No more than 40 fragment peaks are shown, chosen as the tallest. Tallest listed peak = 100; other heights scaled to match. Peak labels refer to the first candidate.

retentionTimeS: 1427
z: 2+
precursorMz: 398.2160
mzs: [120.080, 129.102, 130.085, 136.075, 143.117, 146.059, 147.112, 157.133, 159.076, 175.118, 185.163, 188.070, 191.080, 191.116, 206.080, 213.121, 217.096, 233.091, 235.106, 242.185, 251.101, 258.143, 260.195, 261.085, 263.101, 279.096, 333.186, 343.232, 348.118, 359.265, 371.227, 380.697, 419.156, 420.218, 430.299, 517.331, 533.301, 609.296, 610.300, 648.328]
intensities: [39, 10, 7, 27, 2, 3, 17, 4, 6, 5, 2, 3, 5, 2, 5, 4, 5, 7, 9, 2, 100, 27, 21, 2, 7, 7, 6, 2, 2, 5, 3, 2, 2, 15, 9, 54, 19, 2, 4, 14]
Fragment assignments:
- y1 +K, 147.112
- y2 +I, 260.195
- y3 +V, 359.265
- y4 +A, 430.299
- y5 +S, 517.331
- b2 +DY, 279.096
- y1-H2O, 129.102
- y1-NH3, 130.085
- y2-H2O, 242.185
- b2-H2O, 261.085
- b3-H2O, 348.118
- b4-H2O, 419.156
- a2, 251.101
- int SA, 159.076
- int SAV, 258.143
- int SAVI, 371.227
- Y immonium, 136.075
Best candidate: DYSAVIK (near certain)
Monoisotopic mass: 794.4174 Da
Explained intensity: 65%
Bonds covered: 5 of 6
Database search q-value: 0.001
Order not shown by the fragments: D1-Y2

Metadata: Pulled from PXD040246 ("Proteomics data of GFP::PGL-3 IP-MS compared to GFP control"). The sample derives from Caenorhabditis elegans. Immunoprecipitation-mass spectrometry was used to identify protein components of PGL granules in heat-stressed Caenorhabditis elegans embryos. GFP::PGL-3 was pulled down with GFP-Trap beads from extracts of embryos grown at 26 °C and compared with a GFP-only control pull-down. Sample details: material: embryos; treatment: heat stress (26 °C); extract: GFP-Trap immunoprecipitation. Peptides were produced with trypsin as the protease. Spectra were acquired by HCD fragmentation; the instrument was Orbitrap Exploris 480.